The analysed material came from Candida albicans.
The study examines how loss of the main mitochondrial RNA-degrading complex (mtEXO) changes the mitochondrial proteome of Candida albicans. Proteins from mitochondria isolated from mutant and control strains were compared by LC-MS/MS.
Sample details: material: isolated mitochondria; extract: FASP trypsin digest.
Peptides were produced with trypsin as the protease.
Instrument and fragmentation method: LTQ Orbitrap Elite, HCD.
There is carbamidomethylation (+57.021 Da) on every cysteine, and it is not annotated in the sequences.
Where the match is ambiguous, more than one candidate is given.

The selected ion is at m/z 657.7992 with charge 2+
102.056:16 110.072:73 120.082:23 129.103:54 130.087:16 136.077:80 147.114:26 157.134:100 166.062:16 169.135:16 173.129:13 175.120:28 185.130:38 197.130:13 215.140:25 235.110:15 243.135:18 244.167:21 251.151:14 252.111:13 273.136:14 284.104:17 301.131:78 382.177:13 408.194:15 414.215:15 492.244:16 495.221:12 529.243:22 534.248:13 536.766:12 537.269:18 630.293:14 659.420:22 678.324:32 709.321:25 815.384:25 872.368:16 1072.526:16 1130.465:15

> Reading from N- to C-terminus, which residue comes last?
That is lysine (K).

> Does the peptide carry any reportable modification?
None to report.

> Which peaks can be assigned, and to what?
| m/z | ion |
|---|---|
| 102.056 | Imm-E |
| 120.082 | Imm-F |
| 129.103 | y(1)-H2O |
| 130.087 | y(1)-NH3 |
| 136.077 | Imm-Y |
| 147.114 | y(1) |
| 157.134 | a(2) |
| 185.130 | b(2) |
| 537.269 | y(4) |
| 709.321 | y(6) |
| 1130.465 | y(9) |

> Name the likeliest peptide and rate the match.
- AIEEYGDNFEK (confidence 99%)
Likely also present: LEGSLHWTSER (2+, m/z 657.83): y(1) 175.120, b(2) 243.135, y(4) 492.244, y(5) 678.324, y(6) 815.384, y(9) 1072.526